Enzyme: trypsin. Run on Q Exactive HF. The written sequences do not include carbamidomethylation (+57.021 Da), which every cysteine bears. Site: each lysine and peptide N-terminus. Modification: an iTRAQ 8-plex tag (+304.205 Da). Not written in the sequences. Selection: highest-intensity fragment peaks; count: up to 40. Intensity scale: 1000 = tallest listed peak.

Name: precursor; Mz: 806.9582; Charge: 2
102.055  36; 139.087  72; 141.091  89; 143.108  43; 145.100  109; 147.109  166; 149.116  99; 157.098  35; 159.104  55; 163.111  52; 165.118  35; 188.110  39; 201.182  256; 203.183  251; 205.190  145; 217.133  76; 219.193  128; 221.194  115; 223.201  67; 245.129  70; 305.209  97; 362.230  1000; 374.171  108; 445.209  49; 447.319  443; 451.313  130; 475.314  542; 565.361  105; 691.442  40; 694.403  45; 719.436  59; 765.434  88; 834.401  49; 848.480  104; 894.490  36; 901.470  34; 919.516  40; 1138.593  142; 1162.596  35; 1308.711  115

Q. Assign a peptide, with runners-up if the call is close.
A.
1. GLPFEAENK | 99%

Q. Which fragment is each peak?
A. 102.055 (imm(E)) | 217.133 (int(PF-CO)) | 245.129 (int(PF)) | 305.209 (whole tag) | 362.230 (b1) | 374.171 (int(PFE)) | 445.209 (int(PFEA)) | 447.319 (a2) | 451.313 (y1) | 475.314 (b2) | 565.361 (y2) | 691.442 (a4) | 694.403 (y3) | 719.436 (b4) | 765.434 (y4) | 848.480 (b5) | 894.490 (y5) | 919.516 (b6) | 1138.593 (y7) | 1162.596 (b8)